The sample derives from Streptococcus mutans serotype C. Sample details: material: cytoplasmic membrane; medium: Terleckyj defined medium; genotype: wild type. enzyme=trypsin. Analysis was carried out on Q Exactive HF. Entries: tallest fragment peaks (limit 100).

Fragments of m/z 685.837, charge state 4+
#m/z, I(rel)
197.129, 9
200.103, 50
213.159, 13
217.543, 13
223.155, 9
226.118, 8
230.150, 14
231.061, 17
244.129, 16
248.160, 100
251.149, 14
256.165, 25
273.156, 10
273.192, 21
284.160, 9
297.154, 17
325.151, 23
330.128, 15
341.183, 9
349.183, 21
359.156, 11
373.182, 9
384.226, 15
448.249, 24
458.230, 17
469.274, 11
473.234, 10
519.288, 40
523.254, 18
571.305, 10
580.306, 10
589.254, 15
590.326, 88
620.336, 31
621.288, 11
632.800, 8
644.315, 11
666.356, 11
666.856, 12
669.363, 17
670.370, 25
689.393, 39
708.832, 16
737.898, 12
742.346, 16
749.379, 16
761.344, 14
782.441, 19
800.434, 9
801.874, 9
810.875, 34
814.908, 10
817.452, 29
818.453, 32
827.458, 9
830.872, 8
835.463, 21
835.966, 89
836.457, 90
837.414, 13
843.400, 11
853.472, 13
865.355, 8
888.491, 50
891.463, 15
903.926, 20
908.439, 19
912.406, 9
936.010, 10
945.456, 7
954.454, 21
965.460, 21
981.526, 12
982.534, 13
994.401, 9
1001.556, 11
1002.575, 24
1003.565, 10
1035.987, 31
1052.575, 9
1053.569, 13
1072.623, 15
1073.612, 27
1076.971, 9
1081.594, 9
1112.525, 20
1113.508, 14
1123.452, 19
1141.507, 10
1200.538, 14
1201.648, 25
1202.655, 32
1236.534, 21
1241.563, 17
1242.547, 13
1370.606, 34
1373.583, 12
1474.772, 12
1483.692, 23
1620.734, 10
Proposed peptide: LVKDDVYTSVHLEEFESETRDTK (prob. 0.99)
Formula: C119H186N30O44
Monoisotopic mass: 2739.3239 Da
Share of listed intensity explained: 31%
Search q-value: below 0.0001
Taxon: Streptococcus mutans
Order not fixed by the main ion series: L1-V2, S9-V10, E16-S17, R20-D21, T22-K23
Matched peaks:
* 248.160 = y2
* 519.288 = y4
* 620.336 = y5
* 749.379 = y6
* 965.460 = y8
* 1112.525 = y9
* 1241.563 = y10
* 621.288 = y10++
* 1370.606 = y11
* 1483.692 = y12
* 742.346 = y12++
* 1620.734 = y13
* 810.875 = y13++
* 903.926 = y15++
* 954.454 = y16++
* 1035.987 = y17++
* 1200.538 = y20++
* 843.400 = y21+++
* 632.800 = y21++++
* 213.159 = b2
* 571.305 = b5
* 670.370 = b6
* 814.908 = b14++
* 230.150 = y2-H2O
* 801.874 = y13-H2O++
* 945.456 = y16-H2O++
* 330.128 = int DDV
* 359.156 = int KDD
* 373.182 = int TRD
Looks chimeric with: AIAQPVSGKEAIAQVAAVSSR/3 at m/z 685.05, with b3 256.165, y3 349.183, b4 384.226, y4 448.249, y6 590.326, y7 689.393, y8 817.452, y9 888.491, b11 1052.575, y12 1201.648